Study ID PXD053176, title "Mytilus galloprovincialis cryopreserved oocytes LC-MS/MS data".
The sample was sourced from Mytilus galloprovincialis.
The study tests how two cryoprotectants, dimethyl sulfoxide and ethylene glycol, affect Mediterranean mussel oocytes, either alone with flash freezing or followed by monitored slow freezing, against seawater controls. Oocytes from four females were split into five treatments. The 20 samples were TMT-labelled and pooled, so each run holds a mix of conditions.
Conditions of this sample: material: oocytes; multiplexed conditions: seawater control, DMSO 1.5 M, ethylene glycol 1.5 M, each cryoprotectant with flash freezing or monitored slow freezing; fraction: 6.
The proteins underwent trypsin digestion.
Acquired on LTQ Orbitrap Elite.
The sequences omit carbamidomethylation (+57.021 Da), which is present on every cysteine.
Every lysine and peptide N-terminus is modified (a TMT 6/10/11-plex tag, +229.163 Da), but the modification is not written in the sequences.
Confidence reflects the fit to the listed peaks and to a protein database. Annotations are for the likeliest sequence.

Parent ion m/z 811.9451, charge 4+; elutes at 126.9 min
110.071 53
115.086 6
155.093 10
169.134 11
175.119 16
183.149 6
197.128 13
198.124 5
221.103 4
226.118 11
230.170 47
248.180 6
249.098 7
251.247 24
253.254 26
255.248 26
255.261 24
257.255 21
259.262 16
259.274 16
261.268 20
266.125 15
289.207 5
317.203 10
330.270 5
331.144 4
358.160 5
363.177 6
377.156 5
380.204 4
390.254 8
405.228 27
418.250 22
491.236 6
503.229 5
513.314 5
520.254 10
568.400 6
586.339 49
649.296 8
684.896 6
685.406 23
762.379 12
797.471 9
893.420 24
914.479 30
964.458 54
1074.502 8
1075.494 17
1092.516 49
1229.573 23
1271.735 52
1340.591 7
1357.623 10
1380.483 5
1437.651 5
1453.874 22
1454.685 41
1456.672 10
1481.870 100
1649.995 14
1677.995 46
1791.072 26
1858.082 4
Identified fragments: 175.119 y1 +R | 405.228 y3 +MV | 520.254 y4 +D | 649.296 y5 +E | 762.379 y6 +I | 893.420 y7 +M | 964.458 y8 +A | 1092.516 y9 +Q | 1229.573 y10 +H | 1357.623 y11 +Q | 1454.685 y12 +P | 317.203 b1 +S | 418.250 b2 +T | 586.339 b4 +PA | 685.406 b5 +V | 914.479 b8 +GGD | 1271.735 b9 +K | 684.896 b10++ +P | 1481.870 b11 +L | 1677.995 b13 +PV | 1791.072 b14 +L | 503.229 y4-NH3 | 1074.502 y9-H2O | 1075.494 y9-NH3 | 1437.651 y12-NH3 | 289.207 a1 | 390.254 a2 | 1453.874 a11 | 1649.995 a13 | 169.134 internal PV-CO | 197.128 internal PV | 198.124 internal PQ-CO | 226.118 internal PQ | 266.125 internal QH | 331.144 internal QAM | 358.160 internal IED | 363.177 internal PQH | 491.236 internal PQHQ | 568.400 internal KPL | 110.071 immonium H | 230.170 whole tag
Assignment: STPAVGGDKPLPVLPQHQAMIEDMVR [almost certain]
Modifications: only the fixed ones
Chemical formula: C137[13C]8H240N36[15N]2O41S2
Calculated mass: 3243.7514 Da
Precursor mass error: -0.0 ppm
Share of listed intensity explained: 77%
Specificity: one end was not made by the enzyme